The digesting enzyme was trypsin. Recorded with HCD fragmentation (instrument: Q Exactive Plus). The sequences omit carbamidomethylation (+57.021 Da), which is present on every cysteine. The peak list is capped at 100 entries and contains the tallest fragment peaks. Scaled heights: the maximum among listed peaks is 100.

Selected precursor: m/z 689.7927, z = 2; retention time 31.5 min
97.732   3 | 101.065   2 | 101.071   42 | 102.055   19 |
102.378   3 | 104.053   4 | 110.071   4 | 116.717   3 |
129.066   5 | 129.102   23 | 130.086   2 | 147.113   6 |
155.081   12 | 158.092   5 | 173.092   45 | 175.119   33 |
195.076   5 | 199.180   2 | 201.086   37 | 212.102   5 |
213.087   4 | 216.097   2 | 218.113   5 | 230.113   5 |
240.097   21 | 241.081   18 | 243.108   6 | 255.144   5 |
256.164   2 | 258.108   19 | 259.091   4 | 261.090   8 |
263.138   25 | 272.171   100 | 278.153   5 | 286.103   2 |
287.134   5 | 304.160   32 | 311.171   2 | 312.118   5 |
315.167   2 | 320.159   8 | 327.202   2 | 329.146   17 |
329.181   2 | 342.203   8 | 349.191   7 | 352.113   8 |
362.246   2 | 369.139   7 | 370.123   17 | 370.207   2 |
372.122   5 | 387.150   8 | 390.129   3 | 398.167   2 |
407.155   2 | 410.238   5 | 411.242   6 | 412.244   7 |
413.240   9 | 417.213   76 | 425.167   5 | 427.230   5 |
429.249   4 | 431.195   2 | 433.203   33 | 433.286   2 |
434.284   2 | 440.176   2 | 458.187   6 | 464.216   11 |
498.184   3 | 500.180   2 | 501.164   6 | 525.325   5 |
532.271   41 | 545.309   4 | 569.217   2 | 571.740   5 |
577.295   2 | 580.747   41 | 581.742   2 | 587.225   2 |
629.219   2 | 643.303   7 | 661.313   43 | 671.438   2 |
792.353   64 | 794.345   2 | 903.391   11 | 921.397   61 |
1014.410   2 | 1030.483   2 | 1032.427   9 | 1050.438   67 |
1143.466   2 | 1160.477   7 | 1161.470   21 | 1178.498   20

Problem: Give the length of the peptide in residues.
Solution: It has 11 residues.

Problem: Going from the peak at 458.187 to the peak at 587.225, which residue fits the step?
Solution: The gap equals 129.038 and corresponds to glutamate (E), which has a residue mass of 129.043.

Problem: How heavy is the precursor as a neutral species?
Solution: M = (m/z − 1.00728) × 2 = 1377.571 Da.

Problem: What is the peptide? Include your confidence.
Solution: AEQEEMEVEER (prob. 99%)

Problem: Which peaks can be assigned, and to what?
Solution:
175.119	y1
304.160	y2
433.203	y3
532.271	y4
661.313	y5
792.353	y6
921.397	y7
1050.438	y8
1178.498	y9
201.086	b2
329.146	b3
458.187	b4
587.225	b5
158.092	y1-17
287.134	y2-17
643.303	y5-18
903.391	y7-18
1032.427	y8-18
1160.477	y9-18
1161.470	y9-17
580.747	y9-18^2
312.118	b3-17
440.176	b4-18
569.217	b5-18
173.092	a2
230.113	internal EQ-28
240.097	internal EQ-18
241.081	internal EE-18
258.108	internal EQ
259.091	internal EE
261.090	internal EM
369.139	internal EQE-18
372.122	internal EEM-18
387.150	internal EQE
390.129	internal EEM
101.071	immonium Q
102.055	immonium E
104.053	immonium M